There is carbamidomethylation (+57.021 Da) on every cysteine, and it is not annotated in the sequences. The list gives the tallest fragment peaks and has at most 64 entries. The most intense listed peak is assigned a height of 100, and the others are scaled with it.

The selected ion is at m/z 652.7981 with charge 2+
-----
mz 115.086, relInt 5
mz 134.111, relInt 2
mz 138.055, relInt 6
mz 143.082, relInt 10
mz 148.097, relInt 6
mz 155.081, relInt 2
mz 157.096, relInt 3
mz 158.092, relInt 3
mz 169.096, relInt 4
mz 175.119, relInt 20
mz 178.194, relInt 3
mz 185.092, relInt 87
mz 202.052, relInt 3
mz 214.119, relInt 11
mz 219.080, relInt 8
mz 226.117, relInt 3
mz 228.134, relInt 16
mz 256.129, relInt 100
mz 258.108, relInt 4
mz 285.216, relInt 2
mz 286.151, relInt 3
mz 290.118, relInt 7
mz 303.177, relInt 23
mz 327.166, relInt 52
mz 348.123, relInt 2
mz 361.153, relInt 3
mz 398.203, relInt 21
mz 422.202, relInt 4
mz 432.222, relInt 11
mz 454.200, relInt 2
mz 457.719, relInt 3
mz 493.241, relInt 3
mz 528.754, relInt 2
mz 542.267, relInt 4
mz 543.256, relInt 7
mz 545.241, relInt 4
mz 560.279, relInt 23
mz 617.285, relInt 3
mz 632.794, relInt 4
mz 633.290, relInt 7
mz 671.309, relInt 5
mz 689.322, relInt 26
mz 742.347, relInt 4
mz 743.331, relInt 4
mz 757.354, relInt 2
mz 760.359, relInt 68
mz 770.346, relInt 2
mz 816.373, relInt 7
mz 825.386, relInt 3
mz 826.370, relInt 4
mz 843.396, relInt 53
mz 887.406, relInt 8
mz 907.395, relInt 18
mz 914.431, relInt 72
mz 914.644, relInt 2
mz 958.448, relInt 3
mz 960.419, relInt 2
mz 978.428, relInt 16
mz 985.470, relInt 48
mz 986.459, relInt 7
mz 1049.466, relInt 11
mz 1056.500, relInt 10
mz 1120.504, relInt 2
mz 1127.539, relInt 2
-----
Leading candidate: (ac)-AAAAAM(ox)AEQEGAR (99%)
Mods: acetylation on the N-terminus and oxidation on M6; Error: -0.8 ppm; Intensity explained: 89%; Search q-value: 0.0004; Protein: Golgi to ER traffic protein 4 homolog (Get4, Q9D1H7); Residues whose order the peaks leave open: A1-A2, G11-A12
Matched peaks: int(AA-CO) (115.086), int(AA) (143.082), a2 (157.096), y1-NH3 (158.092), y1 (175.119), b2 (185.092), int(AAA) (214.119), int(AM(ox)) (219.080), a3 (228.134), b3 (256.129), int(EQ) (258.108), y3-NH3 (286.151), int(AAM(ox)) (290.118), y3 (303.177), b4 (327.166), int(M(ox)AE) (348.123), int(AAAM(ox)) (361.153), b5 (398.203), y8-CH4SO 2+ (422.202), y4 (432.222), y8 2+ (454.200), y5-H2O (542.267), y5-NH3 (543.256), b6 (545.241), y5 (560.279), y6-H2O (671.309), y6 (689.322), y7-H2O (742.347), y7-NH3 (743.331), y7 (760.359), y8-CH4SO (843.396), y8 (907.395), y9-CH4SO (914.431), y9-H2O (960.419), y9 (978.428), y10-CH4SO (985.470), y10 (1049.466), y11-CH4SO (1056.500), y11 (1120.504), y12-CH4SO (1127.539)

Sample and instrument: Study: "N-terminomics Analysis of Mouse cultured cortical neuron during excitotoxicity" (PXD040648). Sampled organism(s): Mus musculus. The sample: strain: C57BL/6; material: primary cortical neurons (embryonic, 7 days in vitro); medium: neurobasal medium with B27; extract: N-terminal peptide enrichment (TAILS); fraction: fraction 1. The peptides result from digestion with trypsin. Instrument used: LTQ Orbitrap. Fragmentation used: HCD.